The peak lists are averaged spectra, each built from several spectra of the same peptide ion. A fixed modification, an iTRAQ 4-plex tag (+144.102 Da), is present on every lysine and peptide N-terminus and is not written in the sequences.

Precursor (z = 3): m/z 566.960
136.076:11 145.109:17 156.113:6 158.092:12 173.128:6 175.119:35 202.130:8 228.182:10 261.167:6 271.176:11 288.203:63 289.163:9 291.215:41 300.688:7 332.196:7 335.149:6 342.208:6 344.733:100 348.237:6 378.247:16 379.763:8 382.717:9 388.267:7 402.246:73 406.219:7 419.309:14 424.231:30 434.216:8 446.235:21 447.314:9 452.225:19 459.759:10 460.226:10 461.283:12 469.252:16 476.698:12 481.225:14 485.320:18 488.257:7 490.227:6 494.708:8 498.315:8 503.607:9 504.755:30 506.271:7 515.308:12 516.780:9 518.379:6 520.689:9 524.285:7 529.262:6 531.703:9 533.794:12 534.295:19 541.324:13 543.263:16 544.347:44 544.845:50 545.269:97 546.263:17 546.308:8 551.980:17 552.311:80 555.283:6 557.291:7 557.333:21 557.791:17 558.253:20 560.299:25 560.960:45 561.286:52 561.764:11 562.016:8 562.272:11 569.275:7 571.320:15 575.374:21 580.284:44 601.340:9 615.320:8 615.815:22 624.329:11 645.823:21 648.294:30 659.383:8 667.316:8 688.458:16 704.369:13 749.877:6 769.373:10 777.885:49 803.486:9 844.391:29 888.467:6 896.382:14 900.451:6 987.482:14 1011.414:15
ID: GSYQSNDDIQKR
Confidence in the match: near certain
Modifications: only the fixed ones
Monoisotopic mass: 1697.8576 Da
Matched intensity: 36%
Backbone bonds with an ion: 11 of 11
Residues the ladder does not order: none
Annotated peaks:
136.076	Y immonium
145.109	cleaved tag
158.092	y1-NH3
175.119	y1
202.130	b1
261.167	a2
289.163	b2
344.733	y4 2+
402.246	y5 2+
424.231	a3
434.216	b3-H2O
447.314	y2
452.225	b3
459.759	y6 2+
516.780	y7 2+
560.299	y8 2+
560.960	p-H2O 3+
561.286	p-NH3 3+
562.272	b4-H2O
575.374	y3
580.284	b4
615.320	y9-H2O 2+
615.815	y9-NH3 2+
624.329	y9 2+
667.316	b5
688.458	y4
803.486	y5
896.382	b7
1011.414	b8

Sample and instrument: The sample was taken from Plasmodium falciparum. Fragmentation mode: HCD.